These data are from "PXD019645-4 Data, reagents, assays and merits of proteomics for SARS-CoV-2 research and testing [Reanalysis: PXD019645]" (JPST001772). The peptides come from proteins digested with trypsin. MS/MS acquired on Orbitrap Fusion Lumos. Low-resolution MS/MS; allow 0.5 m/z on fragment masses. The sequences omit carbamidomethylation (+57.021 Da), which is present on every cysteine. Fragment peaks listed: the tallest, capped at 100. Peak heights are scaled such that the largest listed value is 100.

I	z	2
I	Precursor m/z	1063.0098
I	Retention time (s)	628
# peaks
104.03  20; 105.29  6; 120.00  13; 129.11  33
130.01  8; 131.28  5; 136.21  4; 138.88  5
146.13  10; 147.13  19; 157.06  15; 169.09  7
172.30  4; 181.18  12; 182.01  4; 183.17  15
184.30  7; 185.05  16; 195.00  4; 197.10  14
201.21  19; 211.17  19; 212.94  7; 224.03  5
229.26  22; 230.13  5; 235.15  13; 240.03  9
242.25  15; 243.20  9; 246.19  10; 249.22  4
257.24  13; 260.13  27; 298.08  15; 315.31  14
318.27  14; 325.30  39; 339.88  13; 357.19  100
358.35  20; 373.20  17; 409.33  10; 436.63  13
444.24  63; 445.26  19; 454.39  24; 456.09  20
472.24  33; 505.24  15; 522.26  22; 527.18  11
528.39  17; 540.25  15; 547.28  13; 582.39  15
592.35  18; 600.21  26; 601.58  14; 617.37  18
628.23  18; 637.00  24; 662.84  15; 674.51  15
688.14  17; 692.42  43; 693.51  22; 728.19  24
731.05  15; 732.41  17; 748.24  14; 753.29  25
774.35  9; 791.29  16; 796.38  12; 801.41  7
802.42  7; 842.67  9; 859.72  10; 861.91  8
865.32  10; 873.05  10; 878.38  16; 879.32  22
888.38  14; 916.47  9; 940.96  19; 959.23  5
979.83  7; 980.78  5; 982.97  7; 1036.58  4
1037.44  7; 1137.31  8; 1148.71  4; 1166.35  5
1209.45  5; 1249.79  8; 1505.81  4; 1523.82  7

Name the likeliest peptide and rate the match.
1. MPSGTEQQTEGTSVTFSPLK [99%]

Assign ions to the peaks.
y1 (147.13) | y2 (260.13) | y3 (357.19) | y4 (444.24) | y6 (692.42) | y8 (878.38) | y10 (1036.58) | b4 (373.20) | y1-H2O (129.11) | y2-H2O (242.25) | y11-NH3 (1148.71) | y14-NH3 (1505.81) | b2-H2O (211.17) | b3-H2O (298.08) | b5-H2O (456.09) | a2 (201.21) | imm(F) (120.00) | y3 isotope (358.35) | y4 isotope (445.26) | y6 isotope (693.51)